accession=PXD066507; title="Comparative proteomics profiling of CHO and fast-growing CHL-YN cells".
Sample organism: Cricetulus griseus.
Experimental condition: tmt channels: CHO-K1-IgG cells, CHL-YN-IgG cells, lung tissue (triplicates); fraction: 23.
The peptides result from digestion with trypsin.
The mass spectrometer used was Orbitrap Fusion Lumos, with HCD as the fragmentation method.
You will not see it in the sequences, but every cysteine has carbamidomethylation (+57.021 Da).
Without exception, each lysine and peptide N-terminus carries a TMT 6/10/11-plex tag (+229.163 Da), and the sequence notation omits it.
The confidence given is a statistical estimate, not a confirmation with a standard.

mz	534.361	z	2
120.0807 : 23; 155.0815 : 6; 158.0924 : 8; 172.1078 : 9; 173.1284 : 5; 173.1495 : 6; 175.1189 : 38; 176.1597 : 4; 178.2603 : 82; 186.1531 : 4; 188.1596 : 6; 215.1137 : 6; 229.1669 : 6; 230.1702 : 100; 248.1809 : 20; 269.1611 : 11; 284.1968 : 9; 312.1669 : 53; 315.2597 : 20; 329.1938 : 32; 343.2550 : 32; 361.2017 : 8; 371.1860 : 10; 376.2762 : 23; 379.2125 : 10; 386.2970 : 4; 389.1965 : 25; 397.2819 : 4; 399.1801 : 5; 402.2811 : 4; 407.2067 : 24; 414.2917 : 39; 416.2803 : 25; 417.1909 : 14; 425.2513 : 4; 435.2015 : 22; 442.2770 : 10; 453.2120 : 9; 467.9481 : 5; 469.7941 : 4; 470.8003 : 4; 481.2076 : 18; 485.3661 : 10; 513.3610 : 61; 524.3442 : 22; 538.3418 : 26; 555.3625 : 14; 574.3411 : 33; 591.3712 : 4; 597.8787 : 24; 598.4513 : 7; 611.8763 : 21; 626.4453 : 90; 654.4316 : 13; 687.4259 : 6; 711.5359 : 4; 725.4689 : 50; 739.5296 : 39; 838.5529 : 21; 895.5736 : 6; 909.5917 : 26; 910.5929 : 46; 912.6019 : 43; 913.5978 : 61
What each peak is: 230.1702 (tag ion), 626.4453 (b4), 513.3610 (b3), 312.1669 (y3-NH3), 725.4689 (y7), 739.5296 (b5), 414.2917 (b2), 175.1189 (y1), 329.1938 (y3), 343.2550 (b1), 315.2597 (a1), 555.3625 (y5), 654.4316 (y6), 442.2770 (y4), 485.3661 (a3), 284.1968 (int AVL), 158.0924 (y1-NH3), 598.4513 (a4), 215.1137 (y2-NH3), 386.2970 (a2), 425.2513 (y4-NH3), 711.5359 (a5), 397.2819 (int AVLL)
Best match: LAVLLPGR (prob. 0.99)
Molecular formula: C47[13C]4H91N12[15N]O11
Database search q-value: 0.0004
Species: Cricetulus griseus
Neutral mass: 1066.707 Da
Order not fixed by the main ion series: P6-G7